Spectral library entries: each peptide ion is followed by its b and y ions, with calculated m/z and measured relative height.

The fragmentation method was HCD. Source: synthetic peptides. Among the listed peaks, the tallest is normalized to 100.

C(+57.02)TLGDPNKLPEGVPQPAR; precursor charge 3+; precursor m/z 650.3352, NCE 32
175.12 16 y1
262.09 30 b2
284.66 18 y5^2+
343.21 14 y3
375.17 4 b3
471.27 2 y4
475.76 14 y9^2+
547.22 17 b5
568.32 90 y5
641.81 4 b12^2+
667.39 3 y6
701.89 12 y13^2+
724.41 20 y7
758.31 3 b7
787.92 3 y15^2+
844.46 13 y16^2+
853.45 11 y8
886.41 4 b8
950.51 100 y9
999.49 11 b9
1063.59 10 y10

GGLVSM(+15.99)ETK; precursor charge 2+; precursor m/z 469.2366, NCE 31
147.11 21 y1
228.13 50 b3
248.16 10 y2
327.20 8 b4
355.67 4 y6^2+
377.20 15 y3
412.22 6 y7^2+
524.24 7 y4
611.27 100 y5
710.34 71 y6
823.42 5 y7

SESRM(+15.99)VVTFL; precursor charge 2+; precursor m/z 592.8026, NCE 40
132.10 54 y1
217.08 42 b2
279.17 100 y2
304.13 25 b5^2+
353.66 12 b6^2+
460.22 34 b4
607.25 46 b5
706.32 83 b6
805.39 48 b7
906.43 37 b8

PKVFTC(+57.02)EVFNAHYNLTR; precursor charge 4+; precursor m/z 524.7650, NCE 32
175.12 8 y1
226.15 10 b2
276.17 5 y2
287.17 2 b5^2+
325.22 6 b3
333.68 1 y5^2+
367.19 6 b6^2+
379.19 2 y9^3+
389.25 4 y3
402.21 23 y6^2+
412.22 2 y10^3+
431.71 8 b7^2+
437.73 15 y7^2+
472.29 4 b4
481.24 2 b8^2+
494.75 31 y8^2+
503.29 20 y4
508.57 3 y12^3+
554.78 1 b9^2+
568.29 100 y9^2+
573.34 6 b5
591.28 1 y14^3+
617.82 47 y10^2+
647.32 1 b11^2+
666.36 40 y5
667.00 3 y16^3+
682.34 24 y11^2+
715.85 1 b12^2+
733.37 5 b6
762.36 8 y12^2+
803.42 21 y6
812.88 2 y13^2+
862.41 15 b7
874.45 12 y7
886.41 1 y14^2+
961.47 2 b16^2+
961.48 2 b8
988.50 9 y8
1135.56 4 y9
1234.63 1 y10

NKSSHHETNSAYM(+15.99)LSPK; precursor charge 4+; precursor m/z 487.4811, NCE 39
147.11 56 y1
243.15 7 b2
244.17 100 y2
274.13 6 b7^3+
331.20 34 y3
410.69 9 b7^2+
444.28 17 y4
461.21 10 b8^2+
518.23 24 b9^2+
554.27 8 b5
561.75 21 b10^2+
591.32 29 y5
597.27 18 b11^2+
754.38 21 y6

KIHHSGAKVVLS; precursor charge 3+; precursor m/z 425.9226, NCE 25
106.05 52 y1
110.07 9 Imm-H
219.13 34 y2
242.19 4 b2
258.66 22 b4^2+
302.17 29 b5^2+
366.20 5 b7^2+
379.25 30 b3
430.25 16 b8^2+
449.26 29 y9^2+
479.78 36 b9^2+
516.30 16 b4
517.79 47 y10^2+
529.32 84 b10^2+
574.33 44 y11^2+
585.86 100 b11^2+
673.42 19 y7
760.46 20 y8
897.52 5 y9

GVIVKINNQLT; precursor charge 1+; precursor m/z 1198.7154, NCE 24
270.18 13 b3
369.25 18 b4
497.34 13 b5
610.43 66 b6
702.38 8 y6
724.47 28 b7
830.47 27 y7
838.51 18 b8
929.54 11 y8
966.57 47 b9
1042.63 10 y9
1079.66 100 b10

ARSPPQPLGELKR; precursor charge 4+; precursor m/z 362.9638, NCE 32
158.09 5 b3^2+
175.12 32 y1
206.62 13 b4^2+
208.65 4 y3^2+
228.15 22 b2
255.15 8 b5^2+
271.50 3 y7^3+
301.68 8 y5^2+
303.21 8 y2
315.18 88 b3
319.17 1 b6^2+
358.23 10 y6^2+
406.75 28 y7^2+
412.23 20 b4
416.30 19 y3
509.28 1 b5
545.34 8 y4
602.36 100 y5
637.34 4 b6
715.45 57 y6
812.50 4 y7

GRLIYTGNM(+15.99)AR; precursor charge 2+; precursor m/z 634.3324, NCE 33
175.12 100 y1
214.13 82 b2
246.16 37 y2
327.21 22 b3
440.30 38 b4
564.26 30 y5
603.36 32 b5
665.30 32 y6
704.41 21 b6
761.43 16 b7
828.37 75 y7
875.47 57 b8
941.45 21 y8
1054.54 33 y9
1093.55 15 b10

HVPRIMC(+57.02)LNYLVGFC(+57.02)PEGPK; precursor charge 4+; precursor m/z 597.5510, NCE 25
147.11 8 y1
237.13 9 b2
301.19 2 y3
344.16 5 y6^2+
374.53 3 b9^3+
417.69 5 y7^2+
428.88 6 b10^3+
446.21 3 y8^2+
495.74 12 y9^2+
527.28 20 y5
561.29 43 b9^2+
642.82 100 b10^2+
687.31 20 y6
699.36 49 b11^2+
748.90 10 b12^2+
777.41 12 b13^2+
834.38 11 y7
891.40 53 y8
990.47 27 y9